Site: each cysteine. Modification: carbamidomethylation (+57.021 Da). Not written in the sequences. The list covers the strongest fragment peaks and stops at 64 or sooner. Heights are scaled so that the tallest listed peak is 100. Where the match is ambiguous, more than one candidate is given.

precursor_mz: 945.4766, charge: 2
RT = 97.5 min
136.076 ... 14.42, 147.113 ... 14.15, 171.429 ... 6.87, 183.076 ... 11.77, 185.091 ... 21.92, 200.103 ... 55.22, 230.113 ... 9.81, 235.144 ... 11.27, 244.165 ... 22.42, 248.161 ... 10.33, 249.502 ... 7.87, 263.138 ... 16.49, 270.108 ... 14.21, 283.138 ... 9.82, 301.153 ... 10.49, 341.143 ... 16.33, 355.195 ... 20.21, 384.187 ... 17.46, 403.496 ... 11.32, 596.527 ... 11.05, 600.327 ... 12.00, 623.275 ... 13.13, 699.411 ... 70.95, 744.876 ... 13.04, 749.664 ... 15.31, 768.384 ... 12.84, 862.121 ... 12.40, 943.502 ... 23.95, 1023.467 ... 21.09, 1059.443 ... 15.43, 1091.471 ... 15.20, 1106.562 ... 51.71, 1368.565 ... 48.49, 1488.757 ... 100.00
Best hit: AQTTPDGIYTEIVEQPK [99%]
Mods: none; Formula: C83H132N20O30; Error: -1.7 ppm; Matched intensity: 54%; Bonds covered: 8 of 16; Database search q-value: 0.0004; Protein's organism: Mytilus edulis; Residues the ladder does not order: A1-Q2, P5-I8, T10-I12, V13-Q15
Fragment matches: y(13) (1488.757) | b(2) (200.103) | y(9) (1106.562) | y(8) (943.502) | y(2) (244.165) | y(3)-NH3 (355.195) | b(4)-H2O (384.187) | Imm-Y (136.076) | internal-PDG (270.108) | y(1) (147.113) | y(13)++ (744.876) | y(5) (600.327) | b(2)-NH3 (183.076) | b(3) (301.153) | b(3)-H2O (283.138) | internal-QT (230.113)

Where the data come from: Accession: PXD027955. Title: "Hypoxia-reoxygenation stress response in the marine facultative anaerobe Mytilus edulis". Sampled organism(s): Mytilus edulis. Conditions of this sample: material: digestive gland mitochondria; extract: phosphoprotein enrichment; treatment: hypoxia-reoxygenation (10 min anoxia, 15 min reoxygenation). Proteins were subjected to digestion with trypsin. Which instrument? Q Exactive.